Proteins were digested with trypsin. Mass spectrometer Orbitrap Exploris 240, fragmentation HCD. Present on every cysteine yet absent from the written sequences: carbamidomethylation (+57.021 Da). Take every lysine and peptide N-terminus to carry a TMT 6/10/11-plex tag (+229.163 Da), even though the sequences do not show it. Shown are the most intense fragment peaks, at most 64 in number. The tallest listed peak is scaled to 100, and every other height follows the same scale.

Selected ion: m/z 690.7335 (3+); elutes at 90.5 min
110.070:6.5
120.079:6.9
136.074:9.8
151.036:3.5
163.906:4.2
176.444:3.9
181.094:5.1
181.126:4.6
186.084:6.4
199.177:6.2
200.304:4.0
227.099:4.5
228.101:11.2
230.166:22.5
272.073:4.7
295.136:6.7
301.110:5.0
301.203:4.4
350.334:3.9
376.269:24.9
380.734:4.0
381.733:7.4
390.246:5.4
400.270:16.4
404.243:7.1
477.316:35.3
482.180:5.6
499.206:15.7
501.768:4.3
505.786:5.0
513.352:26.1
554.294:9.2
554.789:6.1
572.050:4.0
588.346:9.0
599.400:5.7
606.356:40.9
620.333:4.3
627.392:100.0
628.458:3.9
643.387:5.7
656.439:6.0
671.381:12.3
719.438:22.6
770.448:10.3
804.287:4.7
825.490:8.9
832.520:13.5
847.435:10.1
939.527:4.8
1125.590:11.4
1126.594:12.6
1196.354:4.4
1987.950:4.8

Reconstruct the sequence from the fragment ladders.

The precursor ion (m/z 690.7335, charge 3+) has a neutral mass of 2069.179 Da.

In the y series, reading runs from the C-terminus and begins at water plus a proton (19.018):
y1 376.269: +357.251 = K(+229.16)
y2 477.316: +101.047 = T
y3 606.356: +129.040 = E
y4 719.438: +113.082 = L/I
y5 832.520: +113.082 = L/I
What is left from the last y ion to MH+: 1237.67 = a gap of unknown composition

Take a proton (1.007) as the start and read the b series from the N-terminus:
b1 301.203: +300.196 = A with the terminal +229.16
b2 400.270: +99.067 = V
b3 513.352: +113.082 = L/I
b4 627.392: +114.040 = N
b6 825.490: +198.098 = possibly P + T
b7 939.527: +114.037 = N
b 1125.590: +186.063 = possibly W, or A + D, or E + G

From b 1125.590, y 832.520 and the neutral mass: 113.08 = L/I

What the steps support is AVLN[198.098 Da]N[186.063 Da]LLLETK; they leave the rest open. L stands for leucine or isoleucine, which have the same mass.

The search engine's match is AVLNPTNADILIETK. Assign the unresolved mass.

198.098 Da is PT, whose residues add up to 198.100.
186.063 Da is AD, whose residues add up to 186.064.
Calculated mass 2069.214 Da; observed 2069.179 Da.

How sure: 99%
Peak assignments: 376.27: y1 | 477.32: y2 | 606.36: y3 | 719.44: y4 | 832.52: y5 | 301.20: b1 | 400.27: b2 | 513.35: b3 | 627.39: b4 | 825.49: b6 | 939.53: b7 | 1125.59: b9 | 588.35: y3-H2O | 599.40: a4 | 186.08: int NA | 301.11: int NAD | 499.21: int PTNAD | 230.17: tag ion | 1126.59: b9 isotope